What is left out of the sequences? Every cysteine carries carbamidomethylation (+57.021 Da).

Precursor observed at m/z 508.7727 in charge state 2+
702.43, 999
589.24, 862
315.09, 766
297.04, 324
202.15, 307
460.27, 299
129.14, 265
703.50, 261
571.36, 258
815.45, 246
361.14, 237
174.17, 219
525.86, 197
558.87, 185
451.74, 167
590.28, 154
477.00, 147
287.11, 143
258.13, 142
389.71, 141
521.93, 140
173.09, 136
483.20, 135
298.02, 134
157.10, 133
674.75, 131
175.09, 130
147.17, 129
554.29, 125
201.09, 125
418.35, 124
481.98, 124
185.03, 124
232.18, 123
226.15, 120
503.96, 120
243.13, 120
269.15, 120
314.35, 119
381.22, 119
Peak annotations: 175.09 y1, 232.18 y2, 361.14 y3, 460.27 y4, 589.24 y5, 702.43 y6, 815.45 y7, 451.74 y8++, 202.15 b2, 315.09 b3, 157.10 y1-H2O, 185.03 b2-NH3, 297.04 b3-H2O, 174.17 a2, 287.11 a3, 590.28 y5 13C, 703.50 y6 13C
Matches:
  NSLLEVEGR (confidence 0.99)
Modified residues: none; Chemical formula: C42H73N13O16; Precursor mass error: +1.0 ppm; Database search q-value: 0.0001; Measured neutral mass: 1015.531 Da

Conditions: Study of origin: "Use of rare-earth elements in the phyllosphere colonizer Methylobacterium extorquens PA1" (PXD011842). The biological material was derived from Methylorubrum extorquens PA1. enzyme=trypsin. Fragmentation was carried out by HCD, with Orbitrap Fusion as the instrument. Fragment m/z values are accurate only to about 0.5.